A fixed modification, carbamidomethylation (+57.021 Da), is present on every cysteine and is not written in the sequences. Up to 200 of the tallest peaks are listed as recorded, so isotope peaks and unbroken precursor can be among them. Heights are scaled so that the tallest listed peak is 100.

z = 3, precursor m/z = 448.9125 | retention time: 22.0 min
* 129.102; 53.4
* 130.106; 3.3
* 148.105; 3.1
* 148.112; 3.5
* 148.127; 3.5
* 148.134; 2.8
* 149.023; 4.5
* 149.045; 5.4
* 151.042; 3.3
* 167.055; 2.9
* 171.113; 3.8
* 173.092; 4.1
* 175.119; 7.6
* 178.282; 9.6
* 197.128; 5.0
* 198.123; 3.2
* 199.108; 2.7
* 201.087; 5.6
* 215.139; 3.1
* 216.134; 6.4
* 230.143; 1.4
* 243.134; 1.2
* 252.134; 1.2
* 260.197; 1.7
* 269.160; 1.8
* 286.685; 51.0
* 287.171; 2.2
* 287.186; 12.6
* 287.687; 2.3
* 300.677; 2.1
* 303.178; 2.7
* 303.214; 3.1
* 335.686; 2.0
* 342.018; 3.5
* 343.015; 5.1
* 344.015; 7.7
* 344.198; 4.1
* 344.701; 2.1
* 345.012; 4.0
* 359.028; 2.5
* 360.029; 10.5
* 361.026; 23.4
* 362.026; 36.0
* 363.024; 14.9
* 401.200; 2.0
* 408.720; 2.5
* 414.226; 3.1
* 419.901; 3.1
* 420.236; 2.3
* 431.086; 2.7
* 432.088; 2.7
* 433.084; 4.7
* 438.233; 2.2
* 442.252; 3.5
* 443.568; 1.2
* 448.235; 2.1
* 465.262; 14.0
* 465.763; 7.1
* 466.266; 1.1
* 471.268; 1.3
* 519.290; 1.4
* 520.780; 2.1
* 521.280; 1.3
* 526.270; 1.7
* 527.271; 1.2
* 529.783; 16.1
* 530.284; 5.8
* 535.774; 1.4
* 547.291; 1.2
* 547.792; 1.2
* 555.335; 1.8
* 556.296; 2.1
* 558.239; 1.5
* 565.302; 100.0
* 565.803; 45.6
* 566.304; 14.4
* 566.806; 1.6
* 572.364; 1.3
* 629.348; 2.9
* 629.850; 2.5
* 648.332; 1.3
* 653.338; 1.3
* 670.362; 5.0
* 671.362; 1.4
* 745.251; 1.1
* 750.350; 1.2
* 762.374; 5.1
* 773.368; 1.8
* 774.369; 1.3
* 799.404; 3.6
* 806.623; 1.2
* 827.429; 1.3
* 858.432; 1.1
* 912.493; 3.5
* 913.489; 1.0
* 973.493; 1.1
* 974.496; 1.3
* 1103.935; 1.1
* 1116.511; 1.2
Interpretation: SKAELEDLRQR
Posterior probability: 99%
Formula: C55H97N19O20
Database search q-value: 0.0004
From protein: E3 ubiquitin-protein ligase BRE1A (RNF20, Q5VTR2)
Ions assigned:
y1 175.119
y2 303.178
y3^2+ 230.143
y4 572.364
y4^2+ 286.685
y5^2+ 344.198
y6^2+ 408.720
y7^2+ 465.262
y8^2+ 529.783
y9^2+ 565.302
y10^2+ 629.348
y10^3+ 419.901
b2 216.134
b3 287.171
b7 773.368
y3-NH3 442.252
y4-NH3 555.335
y5-NH3 670.362
y5-NH3^2+ 335.686
y6-NH3 799.404
y7-NH3 912.493
y8-H2O^2+ 520.780
y9-H2O^2+ 556.296
b2-H2O 198.123
b2-NH3 199.108
b3-H2O 269.160
int(AE-CO) 173.092
int(AE) 201.087
int(EL-CO) 215.139
int(EL) 243.134
y4^2+ iso1 287.186
y4^2+ iso2 287.687
y5^2+ iso1 344.701
y10^3+ iso1 420.236
y7^2+ iso1 465.763
y7^2+ iso2 466.266
y8-H2O^2+ iso1 521.280
y8^2+ iso1 530.284
y9^2+ iso1 565.803
y9^2+ iso2 566.304
y9^2+ iso3 566.806
y10^2+ iso1 629.850
y5-NH3 iso1 671.362
b7 iso1 774.369
y7-NH3 iso1 913.489

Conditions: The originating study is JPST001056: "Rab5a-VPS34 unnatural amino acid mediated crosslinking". Biological source: Homo sapiens. Conditions of this sample: material: SDS-PAGE gel band of crosslinked product (~126 kDa); treatment: crosslinking with Rab5a(Q79L)-GTP carrying BrCO6K at position 84; crosslinking partner: VPS34 complex II. Digestion of the proteins employed trypsin. Spectra were acquired on Orbitrap Fusion Lumos.